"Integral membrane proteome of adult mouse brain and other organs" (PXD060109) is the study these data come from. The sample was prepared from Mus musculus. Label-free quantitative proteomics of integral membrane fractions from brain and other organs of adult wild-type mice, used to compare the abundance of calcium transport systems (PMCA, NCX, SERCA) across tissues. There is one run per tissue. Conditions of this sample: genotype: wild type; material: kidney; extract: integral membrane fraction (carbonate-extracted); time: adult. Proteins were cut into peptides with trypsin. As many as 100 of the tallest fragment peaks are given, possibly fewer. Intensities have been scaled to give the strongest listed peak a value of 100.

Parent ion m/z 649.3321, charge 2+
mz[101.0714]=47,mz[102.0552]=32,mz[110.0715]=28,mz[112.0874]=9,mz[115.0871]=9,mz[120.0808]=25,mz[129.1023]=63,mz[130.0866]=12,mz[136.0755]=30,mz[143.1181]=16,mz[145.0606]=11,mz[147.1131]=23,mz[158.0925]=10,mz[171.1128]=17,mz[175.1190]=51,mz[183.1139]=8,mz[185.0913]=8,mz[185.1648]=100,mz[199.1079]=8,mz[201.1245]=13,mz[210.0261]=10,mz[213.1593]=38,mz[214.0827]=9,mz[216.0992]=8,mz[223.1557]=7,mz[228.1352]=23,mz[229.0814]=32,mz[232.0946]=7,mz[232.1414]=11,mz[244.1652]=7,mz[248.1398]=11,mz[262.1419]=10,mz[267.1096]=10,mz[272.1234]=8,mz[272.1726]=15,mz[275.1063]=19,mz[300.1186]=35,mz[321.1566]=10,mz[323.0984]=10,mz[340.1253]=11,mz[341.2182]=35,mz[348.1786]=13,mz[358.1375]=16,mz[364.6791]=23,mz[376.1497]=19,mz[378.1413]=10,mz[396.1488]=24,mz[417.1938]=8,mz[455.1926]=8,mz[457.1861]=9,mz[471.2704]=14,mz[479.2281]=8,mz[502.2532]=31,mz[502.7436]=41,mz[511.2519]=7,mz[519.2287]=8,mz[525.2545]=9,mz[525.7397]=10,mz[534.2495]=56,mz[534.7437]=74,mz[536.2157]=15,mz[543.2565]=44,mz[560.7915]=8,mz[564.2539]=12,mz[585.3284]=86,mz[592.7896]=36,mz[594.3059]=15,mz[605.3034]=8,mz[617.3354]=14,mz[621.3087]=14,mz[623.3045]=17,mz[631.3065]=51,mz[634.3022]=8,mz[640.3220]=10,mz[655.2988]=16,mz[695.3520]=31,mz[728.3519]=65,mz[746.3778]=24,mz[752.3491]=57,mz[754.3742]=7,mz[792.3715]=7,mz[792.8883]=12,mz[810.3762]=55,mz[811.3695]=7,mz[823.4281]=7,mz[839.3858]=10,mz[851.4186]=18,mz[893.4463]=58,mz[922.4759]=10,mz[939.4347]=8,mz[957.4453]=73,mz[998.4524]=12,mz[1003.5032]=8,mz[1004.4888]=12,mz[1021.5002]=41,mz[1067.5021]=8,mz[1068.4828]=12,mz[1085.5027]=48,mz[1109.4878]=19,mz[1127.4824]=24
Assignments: 175.1190 y(1) +R | 232.1414 y(2) +G | 594.3059 y(5) +SM[+15.9949]K | 695.3520 y(6) +T | 348.1786 y(6) 2+ | 810.3762 y(7) +D | 957.4453 y(8) +F | 479.2281 y(8) 2+ | 1085.5027 y(9) +Q | 543.2565 y(9) 2+ | 592.7896 y(10) 2+ +V | 213.1593 b(2) +LV | 341.2182 b(3) +Q | 158.0925 y(1)-NH3 | 746.3778 y(7)-CH4SO | 792.3715 y(7)-H2O | 893.4463 y(8)-CH4SO | 939.4347 y(8)-H2O | 1021.5002 y(9)-CH4SO | 1067.5021 y(9)-H2O | 1068.4828 y(9)-NH3 | 534.2495 y(9)-H2O 2+ | 534.7437 y(9)-NH3 2+ | 560.7915 y(10)-CH4SO 2+ | 525.2545 b(9)-NH3 2+ | 185.1648 a(2) | 617.3354 p-CH4SO 2+ | 640.3220 p-H2O 2+ | 101.0714 imm. Q | 112.0874 imm. R-NH3 | 120.0808 imm. F
Sequences that fit:
#1 LVQFDTSM[+15.9949]KGR 0.99
Mods: oxidation on M8
Calculated mass: 1296.6496 Da
Bond coverage: 8 of 10
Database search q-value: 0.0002
Source protein: Mitochondrial amidoxime reducing component 2 (Mtarc2, Q922Q1)
Position in protein: 179-189
Taxon: Mus musculus